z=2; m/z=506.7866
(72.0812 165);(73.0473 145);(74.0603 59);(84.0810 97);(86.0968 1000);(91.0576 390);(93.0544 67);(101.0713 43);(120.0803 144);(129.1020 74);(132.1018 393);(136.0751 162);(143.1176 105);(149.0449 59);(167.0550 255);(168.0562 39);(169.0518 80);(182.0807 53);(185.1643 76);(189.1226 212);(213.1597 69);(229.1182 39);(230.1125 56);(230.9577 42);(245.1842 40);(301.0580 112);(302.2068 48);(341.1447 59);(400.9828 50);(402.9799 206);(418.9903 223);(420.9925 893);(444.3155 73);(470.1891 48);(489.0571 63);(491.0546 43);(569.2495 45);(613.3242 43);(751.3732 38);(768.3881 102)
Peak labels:
86.0968 Imm-L/I
132.1018 y1
72.0812 Imm-V
768.3881 b7
84.0810 Imm-K-NH3
444.3155 y4
74.0603 Imm-T
470.1891 b4
569.2495 b5
101.0713 Imm-Q
245.1842 y2
751.3732 b7-NH3
Sequences that fit:
* [-17.0265]-QETQVKALL: 0.95
Formula: C45H77N11O15 | Mass error: -1.4 ppm | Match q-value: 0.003 | From protein: GTPase IMAP family member 8 (GIMAP8, Q8ND71) | Organism: Homo sapiens | Measured neutral mass: 1011.559 Da

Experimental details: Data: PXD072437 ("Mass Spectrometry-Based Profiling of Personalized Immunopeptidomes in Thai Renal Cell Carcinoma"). This sample is of Homo sapiens origin. Experimental condition: material: kidney tumour tissue; clinical group: renal cell carcinoma; extract: HLA class I immunopeptides (W6/32 immunoprecipitation); fraction: 4. Measurement was carried out with no protease digestion. Recorded on Q Exactive HF.